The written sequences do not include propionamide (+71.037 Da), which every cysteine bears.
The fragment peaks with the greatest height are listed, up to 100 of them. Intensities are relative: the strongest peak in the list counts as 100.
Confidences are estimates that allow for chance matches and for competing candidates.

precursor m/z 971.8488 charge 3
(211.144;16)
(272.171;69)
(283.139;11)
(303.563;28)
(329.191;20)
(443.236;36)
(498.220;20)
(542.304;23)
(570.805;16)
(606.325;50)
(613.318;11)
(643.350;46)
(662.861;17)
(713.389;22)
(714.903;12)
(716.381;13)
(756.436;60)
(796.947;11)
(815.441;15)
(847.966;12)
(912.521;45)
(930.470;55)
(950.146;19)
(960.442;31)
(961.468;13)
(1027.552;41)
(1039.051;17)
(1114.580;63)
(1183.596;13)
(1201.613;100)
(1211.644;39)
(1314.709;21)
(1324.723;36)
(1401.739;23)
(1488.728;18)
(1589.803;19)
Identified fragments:
mz,ion
211.144,internal IP
272.171,y2
329.191,y3
443.236,y4
498.220,internal PADVD
542.304,y5
570.805,b10 2+
606.325,b11 2+
643.350,y6
662.861,b12 2+
713.389,b13 2+
716.381,b6
756.436,y7
815.441,b7
847.966,b16-H2O 2+
912.521,y9
930.470,b8
1027.552,y10
1114.580,y11
1183.596,y12-H2O
1201.613,y12
1211.644,b11
1314.709,y13
1324.723,b12
1401.739,y14
1589.803,y16
Assignment: YRIPADVDPLAITSSLSSDGVLTVNGPR
Assignment confidence: 99%
Modified residues: none; Formula: C127H209N35O43; Calculated mass: 2912.5244 Da; Share of listed intensity explained: 84%; Bond coverage: 19 of 27; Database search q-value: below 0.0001; From protein: Alpha-crystallin B chain (CRYAB, P02510); Location: 122-149; Protein's organism: Bos taurus; Order not shown by the fragments: Y1-D6, P9-L10, G20-V21, P27-R28

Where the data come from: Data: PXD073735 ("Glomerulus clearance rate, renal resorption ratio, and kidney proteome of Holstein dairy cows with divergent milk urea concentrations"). Species of origin: Bos taurus. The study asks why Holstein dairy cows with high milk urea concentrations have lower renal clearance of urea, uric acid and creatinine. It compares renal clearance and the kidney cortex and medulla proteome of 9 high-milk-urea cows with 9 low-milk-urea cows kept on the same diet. Sample conditions: strain: German Holstein; material: kidney cortex and medulla; medium: total mixed ration, 15% crude protein. The enzyme used for digestion was trypsin. Data acquired on Q Exactive HF.